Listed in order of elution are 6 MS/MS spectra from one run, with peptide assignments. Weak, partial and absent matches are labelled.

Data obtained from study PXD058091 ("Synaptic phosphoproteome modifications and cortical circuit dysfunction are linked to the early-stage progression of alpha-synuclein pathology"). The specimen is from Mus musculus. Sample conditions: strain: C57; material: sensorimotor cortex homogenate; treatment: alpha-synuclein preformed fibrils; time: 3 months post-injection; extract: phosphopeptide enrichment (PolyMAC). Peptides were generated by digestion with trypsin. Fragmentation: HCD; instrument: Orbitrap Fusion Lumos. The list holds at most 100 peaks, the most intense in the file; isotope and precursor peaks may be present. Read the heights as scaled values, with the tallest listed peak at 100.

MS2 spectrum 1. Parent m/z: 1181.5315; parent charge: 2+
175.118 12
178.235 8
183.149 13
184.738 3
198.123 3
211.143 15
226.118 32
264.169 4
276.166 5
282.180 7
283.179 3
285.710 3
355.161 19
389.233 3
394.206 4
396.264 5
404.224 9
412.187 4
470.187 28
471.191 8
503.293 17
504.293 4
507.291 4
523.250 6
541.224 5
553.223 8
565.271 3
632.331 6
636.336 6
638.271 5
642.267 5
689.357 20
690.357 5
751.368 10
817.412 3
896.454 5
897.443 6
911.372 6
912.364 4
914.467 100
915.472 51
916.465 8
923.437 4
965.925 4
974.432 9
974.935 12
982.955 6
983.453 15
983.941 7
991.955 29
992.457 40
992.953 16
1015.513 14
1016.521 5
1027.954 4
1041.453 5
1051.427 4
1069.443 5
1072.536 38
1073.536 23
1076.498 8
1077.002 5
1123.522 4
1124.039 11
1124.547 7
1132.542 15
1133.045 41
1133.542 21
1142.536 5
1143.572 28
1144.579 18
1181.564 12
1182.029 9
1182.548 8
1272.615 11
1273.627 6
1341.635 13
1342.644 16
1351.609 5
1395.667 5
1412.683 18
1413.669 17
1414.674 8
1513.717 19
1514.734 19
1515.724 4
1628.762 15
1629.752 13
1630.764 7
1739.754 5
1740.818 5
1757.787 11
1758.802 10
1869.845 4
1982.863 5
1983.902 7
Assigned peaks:
ion	m/z
y1	175.12
y2	276.17
y3	404.22
y4	503.29
y5	632.33
y6	689.36
y7	817.41
y8	914.47
y9	1015.51
y10	1072.54
y11	1143.57
y12	1272.62
b2	211.14
b3	282.18
b5	507.29
b6	636.34
b9	923.44
y8-H2O	896.45
y8-NH3	897.44
y13-H3PO4	1341.64
y14-H3PO4	1412.68
y15-H3PO4	1513.72
y17-H3PO4	1757.79
y19-H3PO4++	991.96
b3-H2O	264.17
b10-H3PO4	992.46
a2	183.15
precursor-H3PO4++	1132.54
int(PQ-CO)	198.12
int(PQ)	226.12
int(PQE)	355.16
int(PAPQ)	394.21
int(PQED)	470.19
int(PAPQE)	523.25
int(PQEDTA)	642.27
int(PQED) 13C	471.19
y4 13C	504.29
y6 13C	690.36
y8 13C	915.47
y9 13C	1016.52
y10 13C	1073.54
y11 13C	1144.58
y12 13C	1273.63
y13-H3PO4 13C	1342.64
y17-H3PO4 13C	1758.80
First choice: LPAPQEDTAS[Phospho]EAGTPQGEVQTR
How sure: very strong
Taxon: Mus musculus

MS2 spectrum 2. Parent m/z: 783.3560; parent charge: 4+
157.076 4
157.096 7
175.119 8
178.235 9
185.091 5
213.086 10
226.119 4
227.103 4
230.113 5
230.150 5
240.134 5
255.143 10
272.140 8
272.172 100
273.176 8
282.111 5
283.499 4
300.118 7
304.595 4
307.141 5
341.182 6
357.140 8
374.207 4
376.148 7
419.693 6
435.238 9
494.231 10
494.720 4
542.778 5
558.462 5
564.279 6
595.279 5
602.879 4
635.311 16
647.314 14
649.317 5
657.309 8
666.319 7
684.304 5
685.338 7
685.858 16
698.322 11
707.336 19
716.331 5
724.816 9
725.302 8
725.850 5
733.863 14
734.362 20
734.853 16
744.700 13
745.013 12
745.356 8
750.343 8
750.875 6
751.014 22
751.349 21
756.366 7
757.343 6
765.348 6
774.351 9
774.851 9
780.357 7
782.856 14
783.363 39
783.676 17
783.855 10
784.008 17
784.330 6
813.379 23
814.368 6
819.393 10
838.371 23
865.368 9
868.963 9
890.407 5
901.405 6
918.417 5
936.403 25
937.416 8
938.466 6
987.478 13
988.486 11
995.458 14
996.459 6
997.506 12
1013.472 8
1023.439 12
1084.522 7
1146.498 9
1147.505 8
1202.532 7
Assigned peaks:
ion	m/z
y1	175.12
y2	272.17
y5	647.31
y7	819.39
y9	987.48
y10	1084.52
y10++	542.78
b10	1013.47
y2-NH3	255.14
y15-H3PO4++	750.34
b8-NH3	838.37
b8-NH3++	419.69
b10-H2O	995.46
b12-H2O++	595.28
b14-H2O++	666.32
int(AAS)	230.11
int(PAA)	240.13
int(PATA)	341.18
int(PSGD)	357.14
int(PYD)	376.15
y2 13C	273.18
y9 13C	988.49
b10-H2O 13C	996.46
First choice: AAKPC[Carbamidomethyl]PTEASPPAASPSGDSS[Phospho]PPATAPYDPR
How sure: very weak
Other candidates: AAKPC[Carbamidomethyl]PTEASPPAAS[Phospho]PSGDSSPPATAPYDPR (very weak); AAKPC[Carbamidomethyl]PTEASPPAASPS[Phospho]GDSSPPATAPYDPR (very weak); AAKPC[Carbamidomethyl]PTEAS[Phospho]PPAASPSGDSSPPATAPYDPR (very weak)
The doubt is over which residue is modified.

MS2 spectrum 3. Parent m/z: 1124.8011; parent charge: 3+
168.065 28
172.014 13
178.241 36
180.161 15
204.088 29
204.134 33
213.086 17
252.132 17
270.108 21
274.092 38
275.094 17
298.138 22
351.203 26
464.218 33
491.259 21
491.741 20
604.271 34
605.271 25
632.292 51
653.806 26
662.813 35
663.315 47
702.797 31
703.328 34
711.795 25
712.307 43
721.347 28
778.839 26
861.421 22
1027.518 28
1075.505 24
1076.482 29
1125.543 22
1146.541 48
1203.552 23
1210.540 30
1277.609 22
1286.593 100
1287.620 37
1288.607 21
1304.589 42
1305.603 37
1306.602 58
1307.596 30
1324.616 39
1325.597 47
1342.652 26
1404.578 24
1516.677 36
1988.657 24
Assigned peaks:
ion	m/z
y2	204.13
y3	351.20
y7	721.35
y14++	711.80
b6	632.29
b11	1075.51
b12	1146.54
b13	1203.55
y5-H2O	491.26
y7-H2O	703.33
y9-H3PO4	861.42
y14-H3PO4	1324.62
y14-H2O	1404.58
y14-H3PO4++	662.81
y14-H2O++	702.80
b14-H3PO4	1286.59
int(PPG)	252.13
int(PDG)	270.11
int(PEA)	298.14
y14-H3PO4++ 13C	663.32
First choice: SSTEARPGTSTAGT[Phospho]PDGPEAPPGPDAS[Phospho]PDASFGK
How sure: weak
Other candidates: SSTEARPGTSTAGTPDGPEAPPGPDAS[Phospho]PDAS[Phospho]FGK (very weak); SSTEARPGTSTAGT[Phospho]PDGPEAPPGPDASPDAS[Phospho]FGK (very weak)
The doubt is over which residue is modified.
Taxon: Mus musculus

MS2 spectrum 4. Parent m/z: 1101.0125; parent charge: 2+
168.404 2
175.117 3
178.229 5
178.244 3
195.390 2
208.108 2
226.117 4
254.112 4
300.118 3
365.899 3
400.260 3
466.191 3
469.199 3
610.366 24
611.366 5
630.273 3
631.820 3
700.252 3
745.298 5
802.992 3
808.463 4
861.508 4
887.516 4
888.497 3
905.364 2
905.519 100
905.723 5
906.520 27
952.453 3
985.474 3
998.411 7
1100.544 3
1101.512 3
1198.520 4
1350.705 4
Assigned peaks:
ion	m/z
y1	175.12
y5	610.37
y7	808.46
y8	905.52
y13	1350.71
y8-H2O	887.52
y8-NH3	888.50
b13-H3PO4	1198.52
int(PQ)	226.12
int(SPD)	300.12
y5 13C	611.37
y8 13C	906.52
First choice: SLS[Phospho]PSPDSSTAADPPTPPQLR
How sure: very weak
Other candidates: SLSPS[Phospho]PDSSTAADPPTPPQLR (very weak); S[Phospho]LSPSPDSSTAADPPTPPQLR (very weak); SLSPSPDS[Phospho]STAADPPTPPQLR (very weak)
The doubt is over which residue is modified.
Taxon: Mus musculus

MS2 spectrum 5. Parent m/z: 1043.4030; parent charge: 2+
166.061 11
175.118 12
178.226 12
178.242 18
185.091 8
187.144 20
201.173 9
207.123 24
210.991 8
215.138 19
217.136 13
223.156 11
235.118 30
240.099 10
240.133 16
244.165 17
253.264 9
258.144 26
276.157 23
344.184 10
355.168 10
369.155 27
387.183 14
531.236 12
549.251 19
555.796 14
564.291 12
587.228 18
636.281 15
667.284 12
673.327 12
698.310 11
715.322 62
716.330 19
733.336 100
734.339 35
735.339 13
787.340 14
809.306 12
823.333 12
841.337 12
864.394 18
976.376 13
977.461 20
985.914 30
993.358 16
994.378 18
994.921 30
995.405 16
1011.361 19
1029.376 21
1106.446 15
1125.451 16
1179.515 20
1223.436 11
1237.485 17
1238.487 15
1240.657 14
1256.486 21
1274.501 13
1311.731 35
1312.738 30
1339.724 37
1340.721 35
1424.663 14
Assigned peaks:
ion	m/z
y2	276.16
y5	549.25
y6	636.28
y7	733.34
y8	864.39
y9	977.46
y11	1179.52
y14++	787.34
y2-H2O	258.14
y3-H2O	387.18
y5-H2O	531.24
y7-H2O	715.32
b7-H3PO4	809.31
b9-H3PO4	1011.36
int(PSGSEE)	587.23
y7-H2O 13C	716.33
y7 13C	734.34
y7 13C2	735.34
First choice: [Gln->pyro-Glu]-QS[Phospho]SFPHC[Carbamidomethyl]SDLMPSGSEEK
How sure: weak
Other candidates: [Gln->pyro-Glu]-QSS[Phospho]FPHC[Carbamidomethyl]SDLMPSGSEEK (weak); [Gln->pyro-Glu]-QSSFPHC[Carbamidomethyl]S[Phospho]DLMPSGSEEK (very weak)
The doubt is over which residue is modified.
Taxon: Mus musculus

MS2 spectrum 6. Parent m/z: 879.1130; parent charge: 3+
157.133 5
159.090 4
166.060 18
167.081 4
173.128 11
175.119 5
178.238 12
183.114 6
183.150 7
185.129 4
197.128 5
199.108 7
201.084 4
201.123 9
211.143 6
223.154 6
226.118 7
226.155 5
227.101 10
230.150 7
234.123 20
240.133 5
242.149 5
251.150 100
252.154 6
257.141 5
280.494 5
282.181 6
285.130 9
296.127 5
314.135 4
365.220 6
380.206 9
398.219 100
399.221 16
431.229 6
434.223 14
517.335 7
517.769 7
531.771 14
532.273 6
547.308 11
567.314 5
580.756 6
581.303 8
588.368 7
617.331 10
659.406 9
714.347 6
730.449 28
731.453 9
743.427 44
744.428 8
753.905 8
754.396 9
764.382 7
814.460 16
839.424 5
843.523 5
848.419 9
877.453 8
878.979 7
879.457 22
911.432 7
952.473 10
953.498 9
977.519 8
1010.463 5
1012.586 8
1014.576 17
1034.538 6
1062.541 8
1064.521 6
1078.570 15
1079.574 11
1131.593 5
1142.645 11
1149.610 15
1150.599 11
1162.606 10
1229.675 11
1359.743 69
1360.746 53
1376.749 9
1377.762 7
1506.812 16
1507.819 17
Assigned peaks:
ion	m/z
y5	517.34
y6	588.37
y7	659.41
y8	730.45
y9	843.52
y11	1014.58
y13	1142.65
y14	1229.68
y15	1376.75
b11++	580.76
b8-H3PO4	877.45
b11-H3PO4	1062.54
b11-H3PO4++	531.77
b12-H3PO4++	581.30
b11-H3PO4++ 13C	532.27
y8 13C	731.45
y15 13C	1377.76
First choice: T[Phospho]KEQASHLGGAVFSGAGNIAAATGLVK
How sure: weak
Other candidates: TKEQAS[Phospho]HLGGAVFSGAGNIAAATGLVK (weak)
The doubt is over which residue is modified.
Taxon: Mus musculus
Probably co-isolated: IHFPLATYAPVISAEK, 2+, precursor 878.99. Ions: b2 251.15, b3 398.22, y4 434.22, y5 547.31, y7 743.43, y8 814.46, y9 977.52, y10 1078.57, y11 1149.61, y13 1359.74, y14 1506.81